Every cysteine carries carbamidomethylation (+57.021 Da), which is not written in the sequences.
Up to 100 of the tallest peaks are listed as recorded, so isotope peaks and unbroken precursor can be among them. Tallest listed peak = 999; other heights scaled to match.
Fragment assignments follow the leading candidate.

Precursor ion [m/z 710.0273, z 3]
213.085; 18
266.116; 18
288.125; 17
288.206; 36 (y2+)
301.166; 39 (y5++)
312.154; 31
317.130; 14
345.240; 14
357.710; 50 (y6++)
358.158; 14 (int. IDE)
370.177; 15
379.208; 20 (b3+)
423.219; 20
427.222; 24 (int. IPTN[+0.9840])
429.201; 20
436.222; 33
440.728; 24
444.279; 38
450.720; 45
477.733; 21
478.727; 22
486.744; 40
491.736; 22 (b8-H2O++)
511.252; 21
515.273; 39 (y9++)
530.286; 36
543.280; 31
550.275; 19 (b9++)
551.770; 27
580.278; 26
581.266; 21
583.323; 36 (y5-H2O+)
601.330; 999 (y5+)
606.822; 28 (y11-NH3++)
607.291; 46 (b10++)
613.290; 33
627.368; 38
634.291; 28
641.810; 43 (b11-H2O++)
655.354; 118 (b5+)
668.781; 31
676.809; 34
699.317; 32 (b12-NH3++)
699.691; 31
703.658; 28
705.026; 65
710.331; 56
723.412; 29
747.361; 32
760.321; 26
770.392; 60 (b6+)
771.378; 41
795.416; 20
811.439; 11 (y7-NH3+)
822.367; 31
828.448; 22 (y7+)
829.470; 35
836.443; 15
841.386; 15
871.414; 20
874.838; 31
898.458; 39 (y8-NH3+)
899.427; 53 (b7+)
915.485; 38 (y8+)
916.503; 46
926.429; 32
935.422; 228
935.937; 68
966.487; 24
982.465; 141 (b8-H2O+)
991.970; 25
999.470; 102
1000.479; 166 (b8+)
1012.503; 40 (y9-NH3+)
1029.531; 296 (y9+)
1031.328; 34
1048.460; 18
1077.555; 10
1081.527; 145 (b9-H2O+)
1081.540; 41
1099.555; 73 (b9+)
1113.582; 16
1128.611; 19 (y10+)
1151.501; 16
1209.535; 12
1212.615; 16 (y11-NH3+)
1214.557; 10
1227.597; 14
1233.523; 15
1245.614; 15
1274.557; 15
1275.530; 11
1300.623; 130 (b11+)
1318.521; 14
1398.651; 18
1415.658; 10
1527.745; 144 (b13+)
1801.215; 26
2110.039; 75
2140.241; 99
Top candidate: HQLYIDETVNSNIPTN[+0.9840]LR
ID confidence: 0.95
Lower-ranked matches: -
Formula: C92H146N26O32
Monoisotopic mass: 2127.0596 Da
Explained intensity: 58%
From protein: Fibrinogen beta chain (FGB, P02675)
Residues: 179-196
Organism: Homo sapiens
Precursor neutral mass: 2127.060 Da
Order not shown by the fragments: H1-L3, Y4-I5, P14-N16, L17-R18

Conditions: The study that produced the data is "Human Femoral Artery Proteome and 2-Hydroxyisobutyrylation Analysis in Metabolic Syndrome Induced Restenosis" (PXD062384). Sample source (organism): Homo sapiens. Enzymatic digestion was performed using trypsin. Spectra were acquired on timsTOF Pro. Processing: isotope clusters collapsed and converted to charge 1; other peaks left as measured.